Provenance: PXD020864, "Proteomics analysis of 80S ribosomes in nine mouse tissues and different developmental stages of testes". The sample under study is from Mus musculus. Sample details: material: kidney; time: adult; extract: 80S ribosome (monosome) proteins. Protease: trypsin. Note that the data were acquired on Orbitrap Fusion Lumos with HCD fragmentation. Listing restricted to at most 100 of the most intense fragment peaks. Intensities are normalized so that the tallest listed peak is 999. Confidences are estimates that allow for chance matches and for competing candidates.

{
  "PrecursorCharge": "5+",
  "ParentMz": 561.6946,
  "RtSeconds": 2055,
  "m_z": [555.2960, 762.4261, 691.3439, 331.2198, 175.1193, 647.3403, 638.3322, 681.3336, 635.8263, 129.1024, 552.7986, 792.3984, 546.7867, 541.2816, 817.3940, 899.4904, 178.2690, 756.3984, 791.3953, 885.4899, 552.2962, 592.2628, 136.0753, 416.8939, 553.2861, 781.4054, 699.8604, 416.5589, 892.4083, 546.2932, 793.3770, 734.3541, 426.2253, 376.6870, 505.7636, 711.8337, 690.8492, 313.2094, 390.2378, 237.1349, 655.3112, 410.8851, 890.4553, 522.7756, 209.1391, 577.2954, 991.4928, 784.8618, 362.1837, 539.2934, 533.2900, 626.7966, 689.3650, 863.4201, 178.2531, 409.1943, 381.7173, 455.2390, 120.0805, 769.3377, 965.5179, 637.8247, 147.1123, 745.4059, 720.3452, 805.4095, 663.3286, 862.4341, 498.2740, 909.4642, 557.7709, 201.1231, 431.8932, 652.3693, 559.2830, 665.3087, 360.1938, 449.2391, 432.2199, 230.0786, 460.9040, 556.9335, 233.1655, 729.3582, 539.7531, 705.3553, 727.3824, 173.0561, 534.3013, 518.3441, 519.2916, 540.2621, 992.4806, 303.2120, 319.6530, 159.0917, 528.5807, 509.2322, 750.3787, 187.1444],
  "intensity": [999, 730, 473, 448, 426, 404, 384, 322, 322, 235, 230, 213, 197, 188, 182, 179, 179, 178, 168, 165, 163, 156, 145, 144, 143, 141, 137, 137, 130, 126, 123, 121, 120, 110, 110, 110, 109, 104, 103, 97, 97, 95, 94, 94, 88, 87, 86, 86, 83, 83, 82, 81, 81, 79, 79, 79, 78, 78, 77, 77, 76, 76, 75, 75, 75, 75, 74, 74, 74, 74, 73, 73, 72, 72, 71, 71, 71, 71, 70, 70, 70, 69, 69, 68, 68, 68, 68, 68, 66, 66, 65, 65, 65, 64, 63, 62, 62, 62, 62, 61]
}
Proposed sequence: IRKPFHTDNPSIQGQWHPFTNKR (prob. 90%)
Modified residues: none; Chemical formula: C127H190N40O33; Precursor mass error: -1.9 ppm; Matched intensity: 40%; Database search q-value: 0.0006; Source protein: Large ribosomal subunit protein mL43 (Mrpl43, Q5RL20); Residues: 115-137; Species: Mus musculus; Order taken from the database: I1-H6, T7-D8, P10-S11, G14-W16, P18-N21
Interpreted peaks:
m/z 175.12: y(1)
m/z 303.21: y(2)
m/z 762.43: y(6)
m/z 381.72: y(6)²⁺
m/z 899.49: y(7)
m/z 635.83: y(10)²⁺
m/z 699.86: y(11)²⁺
m/z 756.40: y(12)²⁺
m/z 390.24: b(6)²⁺
m/z 498.27: b(8)²⁺
m/z 555.30: b(9)²⁺
m/z 647.34: b(11)²⁺
m/z 431.89: b(11)³⁺
m/z 745.41: y(6)-NH3
m/z 690.85: y(11)-H2O²⁺
m/z 691.34: y(11)-NH3²⁺
m/z 791.40: y(13)-NH3²⁺
m/z 546.29: b(9)-H2O²⁺
m/z 546.79: b(9)-NH3²⁺
m/z 638.33: b(11)-H2O²⁺
m/z 120.08: Imm-F
m/z 159.09: Imm-W